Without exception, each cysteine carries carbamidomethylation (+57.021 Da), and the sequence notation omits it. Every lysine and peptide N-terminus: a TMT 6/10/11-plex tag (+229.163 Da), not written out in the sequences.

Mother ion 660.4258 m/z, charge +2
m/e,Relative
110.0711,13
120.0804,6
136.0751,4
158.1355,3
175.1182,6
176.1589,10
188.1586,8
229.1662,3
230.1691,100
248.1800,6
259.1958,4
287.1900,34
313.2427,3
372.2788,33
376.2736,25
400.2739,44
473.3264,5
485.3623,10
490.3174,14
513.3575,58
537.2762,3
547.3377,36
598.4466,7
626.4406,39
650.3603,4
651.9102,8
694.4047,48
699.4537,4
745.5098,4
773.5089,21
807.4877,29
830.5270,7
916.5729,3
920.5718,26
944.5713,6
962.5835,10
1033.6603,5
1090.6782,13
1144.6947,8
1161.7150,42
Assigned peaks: y1 +K at 376.2736 | y2 +N at 490.3174 | y3 +G at 547.3377 | y4 +F at 694.4047 | y5 +L at 807.4877 | y6 +L at 920.5718 | y7 +I at 1033.6603 | b1 +G at 287.1900 | b2 +I at 400.2739 | b3 +L at 513.3575 | b4 +L at 626.4406 | b5 +F at 773.5089 | b6 +G at 830.5270 | b7 +N at 944.5713 | a1 at 259.1958 | a2 at 372.2788 | a3 at 485.3623 | a4 at 598.4466 | a5 at 745.5098 | a7 at 916.5729 | p-NH3++ at 651.9102 | imm F at 120.0804 | tag ion at 230.1691
Matches: {"GILLFGNK": "99%"}
Elemental formula: C57[13C]8H108N12[15N]2O14; Calculated monoisotopic mass: 1318.8379 Da; Share of listed intensity explained: 80%; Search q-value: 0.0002; Species: Nematostella vectensis; Measured neutral mass: 1318.837 Da

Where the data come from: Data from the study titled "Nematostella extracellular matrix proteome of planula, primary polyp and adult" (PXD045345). Sample source (organism): Nematostella vectensis. Recorded for this sample: material: decellularized mesoglea (extracellular matrix). Proteins were subjected to digestion with trypsin. Which instrument? Q Exactive.